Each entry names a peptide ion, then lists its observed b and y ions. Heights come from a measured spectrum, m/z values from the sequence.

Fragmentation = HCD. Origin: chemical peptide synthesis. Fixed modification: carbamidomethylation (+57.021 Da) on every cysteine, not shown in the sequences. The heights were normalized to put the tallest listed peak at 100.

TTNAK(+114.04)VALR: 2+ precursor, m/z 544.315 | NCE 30
mz:175.119 ab:19 y1+
mz:203.103 ab:43 b2+
mz:288.203 ab:27 y2+
mz:317.146 ab:12 b3+
mz:350.727 ab:8 y5++
mz:359.240 ab:56 y3+
mz:386.245 ab:29 y6++
mz:388.183 ab:11 b4+
mz:443.267 ab:44 y7++
mz:458.309 ab:79 y4+
mz:493.791 ab:23 y8++
mz:630.321 ab:10 b5+
mz:700.446 ab:67 y5+
mz:729.389 ab:6 b6+
mz:771.484 ab:73 y6+
mz:800.426 ab:6 b7+
mz:885.526 ab:100 y7+
mz:913.510 ab:4 b8+

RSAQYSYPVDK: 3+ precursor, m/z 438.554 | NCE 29
mz:147.113 ab:16 y1+
mz:222.122 ab:2 b4++
mz:229.634 ab:17 y4++
mz:262.140 ab:42 y2+
mz:311.166 ab:3 y5++
mz:315.178 ab:25 b3+
mz:347.169 ab:5 b6++
mz:361.208 ab:11 y3+
mz:443.236 ab:91 b4+
mz:458.261 ab:100 y4+
mz:606.299 ab:31 b5+
mz:621.324 ab:27 y5+
mz:693.331 ab:25 b6+
mz:708.356 ab:24 y6+
mz:856.395 ab:5 b7+
mz:871.420 ab:9 y7+

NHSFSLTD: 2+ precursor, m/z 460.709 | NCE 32
mz:134.045 ab:49 y1+
mz:235.092 ab:100 y2+
mz:252.109 ab:74 b2+
mz:339.141 ab:23 b3+
mz:348.177 ab:23 y3+
mz:486.210 ab:22 b4+
mz:573.242 ab:50 b5+
mz:669.309 ab:14 y6+
mz:686.326 ab:29 b6+

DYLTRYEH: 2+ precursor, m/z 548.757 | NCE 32
mz:156.077 ab:99 y1+
mz:279.098 ab:40 b2+
mz:353.169 ab:6 y5++
mz:409.711 ab:34 y6++
mz:491.243 ab:50 y7++
mz:604.284 ab:17 y4+
mz:649.330 ab:19 b5+
mz:705.331 ab:86 y5+
mz:812.394 ab:9 b6+
mz:818.416 ab:100 y6+
mz:941.436 ab:71 b7+

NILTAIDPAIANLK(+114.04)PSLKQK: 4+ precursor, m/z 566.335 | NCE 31
mz:147.113 ab:6 y1+
mz:228.134 ab:45 b2+
mz:275.171 ab:6 y2+
mz:341.218 ab:15 b3+
mz:350.721 ab:6 y6++
mz:403.266 ab:4 y3+
mz:442.266 ab:7 b4+
mz:451.945 ab:2 y11+++
mz:471.790 ab:8 y7++
mz:507.975 ab:43 y13+++
mz:513.303 ab:11 b5+
mz:528.332 ab:8 y8++
mz:546.318 ab:4 y14+++
mz:585.354 ab:24 y9++
mz:603.382 ab:2 y5+
mz:620.872 ab:49 y10++
mz:626.387 ab:10 b6+
mz:677.414 ab:44 y11++
mz:700.435 ab:73 y6+
mz:712.933 ab:20 y12++
mz:741.414 ab:16 b7+
mz:761.459 ab:100 y13++
mz:818.973 ab:38 y14++
mz:875.515 ab:22 y15++
mz:909.504 ab:8 b9+
mz:911.033 ab:26 y16++
mz:942.573 ab:13 y7+
mz:961.557 ab:8 y17++
mz:1055.657 ab:4 y8+
mz:1169.700 ab:6 y9+
mz:1240.737 ab:7 y10+

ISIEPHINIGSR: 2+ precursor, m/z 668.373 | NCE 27
mz:175.119 ab:2 y1+
mz:201.123 ab:13 b2+
mz:314.207 ab:6 b3+
mz:319.172 ab:7 y3+
mz:398.725 ab:13 y7++
mz:432.257 ab:2 y4+
mz:443.250 ab:15 b4+
mz:447.251 ab:76 y8++
mz:511.773 ab:13 y9++
mz:540.303 ab:46 b5+
mz:546.299 ab:16 y5+
mz:568.315 ab:20 y10++
mz:611.831 ab:28 y11++
mz:659.383 ab:31 y6+
mz:677.362 ab:5 b6+
mz:790.446 ab:4 b7+
mz:796.442 ab:10 y7+
mz:893.495 ab:100 y8+
mz:904.489 ab:2 b8+
mz:1017.573 ab:3 b9+
mz:1022.538 ab:15 y9+
mz:1135.622 ab:5 y10+

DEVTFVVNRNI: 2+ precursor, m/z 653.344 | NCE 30
mz:245.077 ab:100 b2+
mz:246.145 ab:74 y2+
mz:344.145 ab:20 b3+
mz:445.193 ab:20 b4+
mz:516.289 ab:25 y4+
mz:615.357 ab:61 y5+
mz:714.426 ab:58 y6+
mz:861.494 ab:53 y7+
mz:962.542 ab:77 y8+
mz:1061.610 ab:31 y9+

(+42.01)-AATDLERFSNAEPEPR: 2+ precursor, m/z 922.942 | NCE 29
mz:175.119 ab:6 y1+
mz:185.092 ab:3 b2+
mz:272.172 ab:100 y2+
mz:286.140 ab:2 b3+
mz:401.167 ab:6 b4+
mz:498.267 ab:65 y4+
mz:514.251 ab:3 b5+
mz:601.799 ab:18 y10++
mz:609.791 ab:1 b11++
mz:627.310 ab:3 y5+
mz:643.293 ab:1 b6+
mz:698.347 ab:3 y6+
mz:722.863 ab:47 y12++
mz:780.376 ab:2 y13++
mz:799.394 ab:4 b7+
mz:812.390 ab:2 y7+
mz:866.418 ab:1 y15++
mz:899.422 ab:7 y8+
mz:946.463 ab:1 b8+
mz:1046.490 ab:8 y9+
mz:1147.538 ab:2 b10+
mz:1218.575 ab:3 b11+
mz:1347.618 ab:36 b12+
mz:1573.713 ab:26 b14+